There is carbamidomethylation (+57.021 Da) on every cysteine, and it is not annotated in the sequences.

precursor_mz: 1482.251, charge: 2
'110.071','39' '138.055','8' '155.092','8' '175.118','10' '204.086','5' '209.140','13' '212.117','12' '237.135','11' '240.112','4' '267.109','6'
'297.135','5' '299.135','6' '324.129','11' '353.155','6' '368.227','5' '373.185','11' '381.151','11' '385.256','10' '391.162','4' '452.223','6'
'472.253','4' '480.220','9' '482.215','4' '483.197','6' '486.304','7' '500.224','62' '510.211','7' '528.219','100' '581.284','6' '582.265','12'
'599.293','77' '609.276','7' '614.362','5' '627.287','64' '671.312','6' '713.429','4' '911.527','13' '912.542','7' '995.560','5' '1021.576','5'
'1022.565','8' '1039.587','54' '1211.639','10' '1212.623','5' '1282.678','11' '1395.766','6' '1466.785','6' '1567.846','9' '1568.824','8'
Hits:
  FGGEHVPNSPFQVTALAGDQPTVQTPLR [99%]
Formula: C132H203N37O41 | Calculated mass: 2962.4937 Da | Intensity explained: 84% | Source protein: Filamin-A (Flna, Q8BTM8) | Taxon: Mus musculus | Measured neutral mass: 2962.487 Da
Assignments:
b5: 528.219
a6: 599.293
b6: 627.287
a5: 500.224
y9: 1039.587
H immonium: 110.071
y8: 911.527
HV-CO internal: 209.140
HV internal: 237.135
GEH internal: 324.129
y12: 1282.678
PFQ internal: 373.185
GGEH internal: 381.151
y3: 385.256
y1: 175.118
y11: 1211.639
y15: 1567.846
y9-NH3: 1022.565
y4: 486.304
b5-H2O: 510.211
b6-H2O: 609.276
PNS internal: 299.135
PNSPFQ internal: 671.312
EH internal: 267.109
y14: 1466.785
y13: 1395.766
y5: 614.362
y9-H2O: 1021.576
y3-NH3: 368.227
PFQV internal: 472.253
b4: 391.162
y6: 713.429

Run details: The origin of the sample is Mus musculus. The digestion used trypsin. Mass spectrometer: LTQ Orbitrap Velos.